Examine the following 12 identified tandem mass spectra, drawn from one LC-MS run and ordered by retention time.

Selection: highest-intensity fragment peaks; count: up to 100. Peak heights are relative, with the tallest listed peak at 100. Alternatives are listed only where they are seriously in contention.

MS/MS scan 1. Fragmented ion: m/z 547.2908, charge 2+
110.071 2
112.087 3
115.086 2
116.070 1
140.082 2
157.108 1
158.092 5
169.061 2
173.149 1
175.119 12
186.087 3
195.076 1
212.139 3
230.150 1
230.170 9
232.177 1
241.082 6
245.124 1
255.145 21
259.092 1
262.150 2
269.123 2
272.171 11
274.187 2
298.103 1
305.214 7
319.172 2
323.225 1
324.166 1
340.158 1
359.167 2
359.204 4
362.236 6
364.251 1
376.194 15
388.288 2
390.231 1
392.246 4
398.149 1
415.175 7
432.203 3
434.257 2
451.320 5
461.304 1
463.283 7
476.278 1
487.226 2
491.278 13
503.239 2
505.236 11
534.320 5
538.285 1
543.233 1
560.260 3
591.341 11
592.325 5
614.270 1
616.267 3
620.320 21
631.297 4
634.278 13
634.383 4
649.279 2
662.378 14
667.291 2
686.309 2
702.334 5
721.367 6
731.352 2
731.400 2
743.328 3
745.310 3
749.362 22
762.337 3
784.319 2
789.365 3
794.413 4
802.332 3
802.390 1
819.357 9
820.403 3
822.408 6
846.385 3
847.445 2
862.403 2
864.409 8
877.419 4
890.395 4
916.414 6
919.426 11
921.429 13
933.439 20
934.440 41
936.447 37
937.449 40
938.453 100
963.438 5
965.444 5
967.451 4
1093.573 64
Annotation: 175.119 [y1], 272.171 [y2], 432.203 [y3], 503.239 [y4], 560.260 [y5], 631.297 [y6], 702.334 [y7], 392.246 [b1], 463.283 [b2], 534.320 [b3], 591.341 [b4], 662.378 [b5], 822.408 [b6], 157.108 [y1-H2O], 158.092 [y1-NH3], 255.145 [y2-NH3], 415.175 [y3-NH3], 543.233 [y5-NH3], 614.270 [y6-NH3], 364.251 [a1], 634.383 [a5], 794.413 [a6], 538.285 [precursor-H2O++], 1093.573 [precursor], 112.087 [Imm-R-NH3], 305.214 [whole tag]
Ranked matches:
1. (tmtpro)-SAAGAC(cam)PR 99%

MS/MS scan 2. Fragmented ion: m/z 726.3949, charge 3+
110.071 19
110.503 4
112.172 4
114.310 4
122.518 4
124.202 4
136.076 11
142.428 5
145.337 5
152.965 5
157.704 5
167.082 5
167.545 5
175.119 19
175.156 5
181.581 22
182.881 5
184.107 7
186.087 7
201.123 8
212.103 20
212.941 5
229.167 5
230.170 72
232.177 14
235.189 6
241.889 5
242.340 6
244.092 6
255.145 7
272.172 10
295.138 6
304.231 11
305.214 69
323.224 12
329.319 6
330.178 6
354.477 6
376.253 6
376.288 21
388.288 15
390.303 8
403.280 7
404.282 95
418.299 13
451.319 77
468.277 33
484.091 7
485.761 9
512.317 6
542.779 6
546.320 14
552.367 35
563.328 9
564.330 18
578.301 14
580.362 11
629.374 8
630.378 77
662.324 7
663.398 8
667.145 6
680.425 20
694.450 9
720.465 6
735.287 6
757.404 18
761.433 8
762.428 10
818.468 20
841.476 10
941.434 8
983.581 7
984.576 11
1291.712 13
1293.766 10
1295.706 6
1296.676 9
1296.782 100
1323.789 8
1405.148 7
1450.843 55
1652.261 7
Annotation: 451.319 [y1], 552.367 [y2], 680.425 [y3], 404.282 [b1], 630.378 [b3], 841.476 [b5], 663.398 [y3-NH3], 376.288 [a1], 244.092 [internal AGD], 305.214 [whole tag]
Ranked matches:
1. (tmtpro)-VPEPNENAGDAVQTK(tmtpro) 90%

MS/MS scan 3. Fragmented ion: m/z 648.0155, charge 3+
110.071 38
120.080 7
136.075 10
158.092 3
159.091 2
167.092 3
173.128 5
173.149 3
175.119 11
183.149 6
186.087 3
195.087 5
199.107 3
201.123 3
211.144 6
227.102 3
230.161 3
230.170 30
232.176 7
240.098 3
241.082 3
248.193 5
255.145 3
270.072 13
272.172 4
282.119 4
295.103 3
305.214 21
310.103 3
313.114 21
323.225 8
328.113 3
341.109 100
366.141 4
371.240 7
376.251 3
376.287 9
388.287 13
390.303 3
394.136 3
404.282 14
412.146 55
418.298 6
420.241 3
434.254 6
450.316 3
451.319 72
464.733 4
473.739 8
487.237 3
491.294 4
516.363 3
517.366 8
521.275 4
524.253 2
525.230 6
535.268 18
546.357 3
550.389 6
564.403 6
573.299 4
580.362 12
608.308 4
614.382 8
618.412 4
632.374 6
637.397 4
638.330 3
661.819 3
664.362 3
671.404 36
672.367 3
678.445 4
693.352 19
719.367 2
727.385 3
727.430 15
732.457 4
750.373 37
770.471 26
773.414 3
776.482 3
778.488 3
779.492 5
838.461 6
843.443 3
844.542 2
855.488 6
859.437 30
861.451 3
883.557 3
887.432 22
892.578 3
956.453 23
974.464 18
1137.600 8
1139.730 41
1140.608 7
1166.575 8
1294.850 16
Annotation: 451.319 [y1], 580.362 [y2], 727.430 [y3], 855.488 [y4], 491.294 [b1], 693.352 [b3], 750.373 [b4], 887.432 [b5], 974.464 [b6], 608.308 [b8++], 838.461 [y4-NH3], 956.453 [b6-H2O], 535.268 [b7-H2O++], 859.437 [a5], 282.119 [internal GHS], 110.071 [Imm-H], 120.080 [Imm-F], 159.091 [Imm-W], 305.214 [whole tag]
Ranked matches:
1. (tmtpro)-WSDGHSLQFEK(tmtpro) 99%

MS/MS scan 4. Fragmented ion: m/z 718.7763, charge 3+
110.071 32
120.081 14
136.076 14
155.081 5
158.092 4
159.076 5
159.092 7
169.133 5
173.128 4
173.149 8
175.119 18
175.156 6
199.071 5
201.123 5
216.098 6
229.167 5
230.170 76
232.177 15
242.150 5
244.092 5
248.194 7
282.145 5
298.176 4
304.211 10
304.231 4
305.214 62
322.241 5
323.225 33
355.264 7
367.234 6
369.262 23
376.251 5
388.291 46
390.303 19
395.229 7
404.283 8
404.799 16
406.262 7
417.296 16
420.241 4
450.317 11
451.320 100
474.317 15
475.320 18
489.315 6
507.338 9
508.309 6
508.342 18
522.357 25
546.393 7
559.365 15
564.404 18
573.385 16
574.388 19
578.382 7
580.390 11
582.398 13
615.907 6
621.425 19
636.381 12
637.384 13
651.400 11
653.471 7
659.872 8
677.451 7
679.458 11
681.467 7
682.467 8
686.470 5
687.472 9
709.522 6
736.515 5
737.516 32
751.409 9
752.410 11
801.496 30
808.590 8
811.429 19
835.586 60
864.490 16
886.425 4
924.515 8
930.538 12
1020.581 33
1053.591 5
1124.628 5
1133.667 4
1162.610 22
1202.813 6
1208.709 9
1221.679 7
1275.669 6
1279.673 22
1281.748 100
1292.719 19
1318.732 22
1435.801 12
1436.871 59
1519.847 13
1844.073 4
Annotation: 451.320 [y1], 522.357 [y2], 651.400 [y3], 811.429 [y4], 924.515 [y5], 1124.628 [y7], 1221.679 [y8], 1318.732 [y9], 659.872 [y9++], 737.516 [b1], 369.262 [b1++], 559.365 [b5++], 615.907 [b6++], 1020.581 [y6-NH3], 507.338 [b4-NH3++], 709.522 [a1], 808.590 [a2], 282.145 [internal PPS], 298.176 [internal PSL], 395.229 [internal PPSL], 305.214 [whole tag]
Ranked matches:
1. (tmtpro)-K(tmtpro)VPPSLLC(cam)EAK(tmtpro) 99%

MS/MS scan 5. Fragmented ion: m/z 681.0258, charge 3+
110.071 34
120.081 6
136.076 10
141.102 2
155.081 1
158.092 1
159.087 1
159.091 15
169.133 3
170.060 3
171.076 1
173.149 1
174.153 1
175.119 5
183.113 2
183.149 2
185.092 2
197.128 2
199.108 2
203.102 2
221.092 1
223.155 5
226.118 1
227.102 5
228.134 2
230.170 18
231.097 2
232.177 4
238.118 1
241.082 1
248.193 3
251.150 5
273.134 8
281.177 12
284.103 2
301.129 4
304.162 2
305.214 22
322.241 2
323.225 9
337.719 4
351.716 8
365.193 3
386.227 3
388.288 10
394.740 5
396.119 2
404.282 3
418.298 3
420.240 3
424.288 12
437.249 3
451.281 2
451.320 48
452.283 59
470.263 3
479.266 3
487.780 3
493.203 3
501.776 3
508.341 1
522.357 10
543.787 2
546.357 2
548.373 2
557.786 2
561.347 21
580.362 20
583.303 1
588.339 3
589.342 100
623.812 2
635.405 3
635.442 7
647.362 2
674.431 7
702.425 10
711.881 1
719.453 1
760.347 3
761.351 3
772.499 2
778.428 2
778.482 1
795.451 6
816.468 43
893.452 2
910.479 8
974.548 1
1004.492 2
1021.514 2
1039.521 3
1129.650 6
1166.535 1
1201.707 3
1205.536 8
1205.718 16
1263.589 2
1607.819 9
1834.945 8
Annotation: 451.320 [y1], 580.362 [y2], 795.451 [y4], 910.479 [y5], 1039.521 [y6], 452.283 [b1], 589.342 [b2], 702.425 [b3], 351.716 [b3++], 816.468 [b4], 501.776 [b5++], 623.812 [b7++], 778.428 [y4-NH3], 893.452 [y5-NH3], 1021.514 [y6-H2O], 557.786 [b6-NH3++], 424.288 [a1], 561.347 [a2], 674.431 [a3], 203.102 [internal TE-CO], 223.155 [internal HI-CO], 228.134 [internal IN], 231.097 [internal TE], 251.150 [internal HI], 273.134 [internal NW-CO], 301.129 [internal NW], 365.193 [internal HIN], 110.071 [Imm-H], 120.081 [Imm-F], 159.091 [Imm-W], 305.214 [whole tag]
Ranked matches:
1. (tmtpro)-FHINWEDNTEK(tmtpro) 99%

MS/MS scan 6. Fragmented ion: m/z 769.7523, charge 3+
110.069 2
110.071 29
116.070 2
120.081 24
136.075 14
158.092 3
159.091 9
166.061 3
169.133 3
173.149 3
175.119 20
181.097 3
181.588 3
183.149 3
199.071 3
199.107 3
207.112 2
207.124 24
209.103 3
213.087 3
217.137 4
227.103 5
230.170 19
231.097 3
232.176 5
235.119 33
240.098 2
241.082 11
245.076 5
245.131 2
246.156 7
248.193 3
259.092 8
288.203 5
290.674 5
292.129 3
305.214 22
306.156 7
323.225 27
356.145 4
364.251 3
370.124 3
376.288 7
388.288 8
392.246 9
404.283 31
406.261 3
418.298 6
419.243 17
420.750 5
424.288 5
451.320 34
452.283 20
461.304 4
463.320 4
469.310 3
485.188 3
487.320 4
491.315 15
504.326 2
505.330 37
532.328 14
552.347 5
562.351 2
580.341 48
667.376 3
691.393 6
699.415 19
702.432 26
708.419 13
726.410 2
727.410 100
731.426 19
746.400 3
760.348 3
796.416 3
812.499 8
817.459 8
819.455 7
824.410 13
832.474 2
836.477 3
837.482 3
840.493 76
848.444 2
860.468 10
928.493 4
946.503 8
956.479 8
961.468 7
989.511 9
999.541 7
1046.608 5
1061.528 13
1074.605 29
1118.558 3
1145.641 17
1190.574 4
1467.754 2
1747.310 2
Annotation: 451.320 [y1], 708.419 [y3], 836.477 [y4], 999.541 [y5], 1467.754 [y9], 928.493 [y12++], 452.283 [b1], 580.341 [b2], 727.410 [b3], 840.493 [b4], 1074.605 [b6], 1145.641 [b7], 562.351 [y2-H2O], 691.393 [y3-NH3], 819.455 [y4-NH3], 424.288 [a1], 552.347 [a2], 699.415 [a3], 812.499 [a4], 1046.608 [a6], 207.124 [internal PH-CO], 209.103 [internal HA], 235.119 [internal PH], 292.129 [internal YQ], 306.156 [internal PHA], 419.243 [internal LPHA], 110.071 [Imm-H], 120.081 [Imm-F], 136.075 [Imm-Y], 305.214 [whole tag]
Ranked matches:
1. (tmtpro)-FQFLPHAYYQQEK(tmtpro) 99%

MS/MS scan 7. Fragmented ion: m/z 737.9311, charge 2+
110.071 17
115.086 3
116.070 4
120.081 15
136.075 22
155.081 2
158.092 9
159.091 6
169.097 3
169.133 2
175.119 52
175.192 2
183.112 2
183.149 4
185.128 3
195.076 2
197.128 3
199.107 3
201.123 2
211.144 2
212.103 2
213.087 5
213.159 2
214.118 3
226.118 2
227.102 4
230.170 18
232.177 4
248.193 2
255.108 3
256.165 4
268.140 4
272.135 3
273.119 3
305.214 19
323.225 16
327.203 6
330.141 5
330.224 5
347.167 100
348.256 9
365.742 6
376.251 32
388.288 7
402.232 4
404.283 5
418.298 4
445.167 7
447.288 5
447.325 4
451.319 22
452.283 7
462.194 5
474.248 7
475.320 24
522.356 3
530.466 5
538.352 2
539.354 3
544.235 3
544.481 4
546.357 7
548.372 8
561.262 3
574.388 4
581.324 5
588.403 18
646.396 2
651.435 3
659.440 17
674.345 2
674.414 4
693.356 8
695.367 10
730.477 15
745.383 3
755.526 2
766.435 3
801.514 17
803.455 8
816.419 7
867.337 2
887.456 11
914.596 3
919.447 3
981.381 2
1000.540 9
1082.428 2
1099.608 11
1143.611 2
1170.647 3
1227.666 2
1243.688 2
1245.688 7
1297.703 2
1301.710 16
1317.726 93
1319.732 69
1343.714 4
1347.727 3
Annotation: 175.119 [y1], 347.167 [y3], 462.194 [y4], 561.262 [y5], 674.345 [y6], 745.383 [y7], 816.419 [y8], 887.456 [y9], 1000.540 [y10], 1099.608 [y11], 376.251 [b1], 475.320 [b2], 588.403 [b3], 659.440 [b4], 730.477 [b5], 801.514 [b6], 914.596 [b7], 158.092 [y1-NH3], 272.135 [y2-H2O], 273.119 [y2-NH3], 330.141 [y3-NH3], 445.167 [y4-NH3], 544.235 [y5-NH3], 348.256 [a1], 447.325 [a2], 185.128 [internal LA], 213.159 [internal VL], 214.118 [internal AAA], 256.165 [internal LAA], 327.203 [internal LAAA], 305.214 [whole tag]
Ranked matches:
1. (tmtpro)-AVLAAAIVDGDR 99%

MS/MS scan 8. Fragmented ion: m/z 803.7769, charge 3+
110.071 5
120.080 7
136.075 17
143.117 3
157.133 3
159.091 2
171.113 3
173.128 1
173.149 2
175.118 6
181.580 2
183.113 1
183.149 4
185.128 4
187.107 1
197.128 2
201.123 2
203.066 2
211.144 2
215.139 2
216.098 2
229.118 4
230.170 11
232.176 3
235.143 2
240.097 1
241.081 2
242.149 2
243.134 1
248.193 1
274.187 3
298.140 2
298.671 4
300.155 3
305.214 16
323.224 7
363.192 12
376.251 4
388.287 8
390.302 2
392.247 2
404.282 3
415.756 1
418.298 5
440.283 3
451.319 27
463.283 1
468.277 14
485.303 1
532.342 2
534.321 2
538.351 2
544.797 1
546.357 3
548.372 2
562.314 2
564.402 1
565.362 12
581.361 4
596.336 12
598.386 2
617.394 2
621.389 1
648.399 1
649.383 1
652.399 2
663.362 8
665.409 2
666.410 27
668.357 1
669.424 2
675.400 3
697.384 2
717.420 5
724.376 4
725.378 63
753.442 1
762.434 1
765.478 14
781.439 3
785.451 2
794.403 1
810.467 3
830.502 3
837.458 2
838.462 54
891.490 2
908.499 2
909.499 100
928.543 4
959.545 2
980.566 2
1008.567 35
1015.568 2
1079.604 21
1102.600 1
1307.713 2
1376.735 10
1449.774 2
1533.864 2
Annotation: 451.319 [y1], 565.362 [y2], 666.410 [y3], 765.478 [y4], 928.543 [y5], 1015.568 [y6], 1102.600 [y7], 562.314 [y13+++], 468.277 [b1], 596.336 [b2], 725.378 [b3], 838.462 [b4], 909.499 [b5], 1008.567 [b6], 1079.604 [b7], 1307.713 [b9], 648.399 [y3-H2O], 649.383 [y3-NH3], 891.490 [b5-H2O], 1376.735 [b10-H2O], 440.283 [a1], 697.384 [a3], 810.467 [a4], 980.566 [a6], 143.117 [internal AV-CO], 157.133 [internal LA-CO], 171.113 [internal AV], 173.128 [internal VT-CO], 183.113 [internal VT-H2O], 185.128 [internal LA], 201.123 [internal VT], 203.066 [internal DS], 215.139 [internal EL-CO], 216.098 [internal TN], 229.118 [internal LD], 242.149 [internal AVA], 243.134 [internal EL], 300.155 [internal ALD], 136.075 [Imm-Y], 305.214 [whole tag]
Ranked matches:
1. (tmtpro)-YQELAVALDSSYVTNK(tmtpro) 99%
Another precursor seems to contribute: (tmtpro)-VQGGALEESQLVAGVAFK(tmtpro)/3 at m/z 804.46, with 532.342 [b2], 598.386 [y2], 669.424 [y3], 717.420 [b5], 830.502 [b6], 959.545 [b7]

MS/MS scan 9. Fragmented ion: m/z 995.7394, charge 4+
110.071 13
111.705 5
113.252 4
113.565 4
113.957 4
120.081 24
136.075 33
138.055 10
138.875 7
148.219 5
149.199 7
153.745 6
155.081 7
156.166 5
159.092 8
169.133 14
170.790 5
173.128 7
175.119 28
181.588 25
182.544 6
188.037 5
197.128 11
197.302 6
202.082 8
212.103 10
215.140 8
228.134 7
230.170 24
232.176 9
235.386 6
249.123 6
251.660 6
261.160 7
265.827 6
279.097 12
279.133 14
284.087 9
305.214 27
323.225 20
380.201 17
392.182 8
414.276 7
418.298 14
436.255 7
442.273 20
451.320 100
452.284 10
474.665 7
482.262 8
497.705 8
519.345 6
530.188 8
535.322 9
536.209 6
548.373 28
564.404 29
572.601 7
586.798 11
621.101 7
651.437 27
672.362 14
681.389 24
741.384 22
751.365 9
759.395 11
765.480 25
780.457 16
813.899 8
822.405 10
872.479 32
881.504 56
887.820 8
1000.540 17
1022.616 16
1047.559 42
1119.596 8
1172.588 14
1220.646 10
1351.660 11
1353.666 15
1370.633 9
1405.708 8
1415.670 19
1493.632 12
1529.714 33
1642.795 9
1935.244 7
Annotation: 451.320 [y1], 564.404 [y2], 651.437 [y3], 765.480 [y4], 1022.616 [y7], 442.273 [b1], 672.362 [b3], 759.395 [b4], 380.201 [b4++], 872.479 [b5], 1000.540 [b6], 1172.588 [b8], 586.798 [b8++], 1415.670 [b11], 1529.714 [b12], 1642.795 [b13], 741.384 [b4-H2O], 414.276 [a1], 392.182 [internal LDY], 110.071 [Imm-H], 120.081 [Imm-F], 136.075 [Imm-Y], 305.214 [whole tag]
Ranked matches:
1. (tmtpro)-HTESIQGDAGDNILDYSDGM(ox)EEIFGSLNSLK(tmtpro) 90%

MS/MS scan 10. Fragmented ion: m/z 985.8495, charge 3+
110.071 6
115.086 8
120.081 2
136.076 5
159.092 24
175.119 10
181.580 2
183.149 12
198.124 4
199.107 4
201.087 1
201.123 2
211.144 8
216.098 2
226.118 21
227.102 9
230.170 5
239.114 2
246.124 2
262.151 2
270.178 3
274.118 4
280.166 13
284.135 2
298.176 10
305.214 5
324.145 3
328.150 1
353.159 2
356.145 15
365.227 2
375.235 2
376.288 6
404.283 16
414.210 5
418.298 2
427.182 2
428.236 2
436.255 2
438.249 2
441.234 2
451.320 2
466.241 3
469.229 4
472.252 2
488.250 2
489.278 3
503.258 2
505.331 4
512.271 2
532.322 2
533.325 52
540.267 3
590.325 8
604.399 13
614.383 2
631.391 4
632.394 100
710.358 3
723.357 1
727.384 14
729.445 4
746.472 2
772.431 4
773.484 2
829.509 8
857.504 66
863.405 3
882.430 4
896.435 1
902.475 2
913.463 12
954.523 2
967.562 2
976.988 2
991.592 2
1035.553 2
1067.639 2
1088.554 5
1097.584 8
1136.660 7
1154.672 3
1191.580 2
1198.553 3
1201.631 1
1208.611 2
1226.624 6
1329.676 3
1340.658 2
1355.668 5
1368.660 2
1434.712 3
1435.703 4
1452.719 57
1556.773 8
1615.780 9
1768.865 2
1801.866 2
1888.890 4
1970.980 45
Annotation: 175.119 [y1], 262.151 [y2], 375.235 [y3], 489.278 [y4], 590.325 [y5], 727.384 [y6], 913.463 [y7], 1097.584 [y9], 1226.624 [y10], 1355.668 [y11], 1452.719 [y12], 1615.780 [y13], 1801.866 [y14], 1888.890 [y15], 404.283 [b1], 533.325 [b2], 632.394 [b3], 729.445 [b4], 857.504 [b5], 1067.639 [b7], 1154.672 [b8], 472.252 [y4-NH3], 710.358 [y6-NH3], 896.435 [y7-NH3], 1208.611 [y10-H2O], 1434.712 [y12-H2O], 1435.703 [y12-NH3], 614.383 [b3-H2O], 1136.660 [b8-H2O], 376.288 [a1], 505.331 [a2], 604.399 [a3], 829.509 [a5], 183.149 [internal PL-CO], 198.124 [internal PQ-CO], 199.107 [internal PE-CO], 201.123 [internal LS], 211.144 [internal PL], 216.098 [internal TN], 226.118 [internal PQ], 227.102 [internal PE], 239.114 [internal HT], 246.124 [internal SW-CO], 274.118 [internal SW], 280.166 [internal PLS-H2O], 298.176 [internal PLS], 324.145 [internal WH], 353.159 [internal HTN], 356.145 [internal PEE], 436.255 [internal PQPL], 466.241 [internal HTNL], 469.229 [internal PEEL], 540.267 [internal PEELA], 110.071 [Imm-H], 136.076 [Imm-Y], 159.092 [Imm-W], 305.214 [whole tag]
Ranked matches:
1. (tmtpro)-VEVPQPLSWYPEELAWHTNLSR 99%

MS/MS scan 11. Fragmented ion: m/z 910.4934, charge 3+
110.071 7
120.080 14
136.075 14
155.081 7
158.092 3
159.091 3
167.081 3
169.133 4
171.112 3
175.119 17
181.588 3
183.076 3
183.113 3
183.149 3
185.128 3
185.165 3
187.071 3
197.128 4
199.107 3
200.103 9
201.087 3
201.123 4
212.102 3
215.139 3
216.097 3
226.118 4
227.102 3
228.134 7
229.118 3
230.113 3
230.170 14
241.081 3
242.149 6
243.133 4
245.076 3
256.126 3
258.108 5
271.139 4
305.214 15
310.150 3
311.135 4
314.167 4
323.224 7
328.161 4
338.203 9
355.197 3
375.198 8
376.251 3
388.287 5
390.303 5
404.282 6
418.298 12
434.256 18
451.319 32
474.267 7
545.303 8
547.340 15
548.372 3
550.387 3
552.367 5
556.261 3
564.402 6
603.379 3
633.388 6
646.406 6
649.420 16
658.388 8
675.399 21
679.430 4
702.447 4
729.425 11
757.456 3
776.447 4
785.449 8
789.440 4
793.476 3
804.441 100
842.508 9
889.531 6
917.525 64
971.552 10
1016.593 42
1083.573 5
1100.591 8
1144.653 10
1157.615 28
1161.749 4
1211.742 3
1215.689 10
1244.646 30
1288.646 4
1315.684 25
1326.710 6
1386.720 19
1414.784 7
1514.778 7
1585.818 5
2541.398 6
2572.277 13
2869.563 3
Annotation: 175.119 [y1], 375.198 [y3], 474.267 [y4], 545.303 [y5], 658.388 [y6], 729.425 [y7], 842.508 [y8], 971.552 [y9], 1100.591 [y10], 1157.615 [y11], 1244.646 [y12], 1315.684 [y13], 1386.720 [y14], 1514.778 [y15], 1585.818 [y16], 434.256 [b1], 547.340 [b2], 675.399 [b3], 804.441 [b4], 917.525 [b5], 1016.593 [b6], 1144.653 [b7], 1215.689 [b8], 1414.784 [b10], 158.092 [y1-NH3], 1083.573 [y10-NH3], 1326.710 [b9-NH3], 776.447 [a4], 889.531 [a5], 171.112 [internal AV], 183.076 [internal AE-H2O], 185.128 [internal LA], 187.071 [internal GE], 200.103 [internal QA], 201.087 [internal AE], 212.102 [internal AAS-H2O], 215.139 [internal EL-CO], 216.097 [internal ASG], 228.134 [internal VQ], 230.113 [internal AAS], 242.149 [internal LQ], 243.133 [internal EL], 258.108 [internal QE], 271.139 [internal AQA], 328.161 [internal QAQ], 305.214 [whole tag]
Ranked matches:
1. (tmtpro)-ELQELVQAQAASGEELALAVAER 99%

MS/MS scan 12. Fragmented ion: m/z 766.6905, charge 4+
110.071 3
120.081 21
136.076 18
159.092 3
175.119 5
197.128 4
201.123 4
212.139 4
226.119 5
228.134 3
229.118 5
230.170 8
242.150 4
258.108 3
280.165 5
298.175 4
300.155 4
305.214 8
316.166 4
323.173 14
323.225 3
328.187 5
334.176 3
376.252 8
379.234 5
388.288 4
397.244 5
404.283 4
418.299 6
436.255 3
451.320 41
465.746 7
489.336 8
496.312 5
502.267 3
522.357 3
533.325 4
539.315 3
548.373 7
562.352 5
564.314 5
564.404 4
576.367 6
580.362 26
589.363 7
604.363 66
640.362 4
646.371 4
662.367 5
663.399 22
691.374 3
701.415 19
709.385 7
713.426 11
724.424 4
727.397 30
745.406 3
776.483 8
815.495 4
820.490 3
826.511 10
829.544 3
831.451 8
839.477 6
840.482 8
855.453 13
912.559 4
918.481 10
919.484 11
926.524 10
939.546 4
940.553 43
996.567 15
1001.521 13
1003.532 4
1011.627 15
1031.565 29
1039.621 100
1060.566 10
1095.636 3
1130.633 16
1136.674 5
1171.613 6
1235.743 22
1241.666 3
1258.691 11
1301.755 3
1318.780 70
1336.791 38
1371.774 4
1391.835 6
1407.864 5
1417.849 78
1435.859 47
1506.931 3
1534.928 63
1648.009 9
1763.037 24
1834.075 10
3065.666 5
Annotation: 451.320 [y1], 580.362 [y2], 727.397 [y3], 840.482 [y4], 1060.566 [y6], 376.252 [b1], 489.336 [b2], 576.367 [b3], 713.426 [b4], 826.511 [b5], 940.553 [b6], 1039.621 [b7], 1136.674 [b8], 1235.743 [b9], 1336.791 [b10], 1435.859 [b11], 1534.928 [b12], 1648.009 [b13], 1763.037 [b14], 1834.075 [b15], 562.352 [y2-H2O], 663.399 [y3-CH4SO], 709.385 [y3-H2O], 776.483 [y4-CH4SO], 939.546 [y5-CH4SO], 996.567 [y6-CH4SO], 1095.636 [y7-CH4SO], 1318.780 [b10-H2O], 1417.849 [b11-H2O], 548.373 [a3], 912.559 [a6], 1011.627 [a7], 1407.864 [a11], 1506.931 [a12], 197.128 [internal VP], 201.123 [internal LS], 228.134 [internal LN], 229.118 [internal LD], 242.150 [internal AAV], 258.108 [internal DAA], 280.165 [internal PVT-H2O], 298.175 [internal PVT], 300.155 [internal LDA], 328.187 [internal VLD], 334.176 [internal GYI], 397.244 [internal VPVT], 496.312 [internal PVTVV], 110.071 [Imm-H], 136.076 [Imm-Y], 305.214 [whole tag]
Ranked matches:
1. (tmtpro)-ALSHLNVPVTVVLDAAVGYIM(ox)EK(tmtpro) 99%
Another precursor seems to contribute: (tmtpro)-ALDPPQLQVISNAMNLLR/3 at m/z 766.44, with 175.119 [y1], 604.363 [b3], 646.371 [y5], 701.415 [b4], 831.451 [y7], 918.481 [y8], 926.524 [b6], 1031.565 [y9], 1130.633 [y10], 1258.691 [y11], 1371.774 [y12]

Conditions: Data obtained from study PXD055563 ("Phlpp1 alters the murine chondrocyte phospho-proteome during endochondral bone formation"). This one is from Mus musculus. The protease here was trypsin. Mass spectrometer: Orbitrap Fusion Lumos.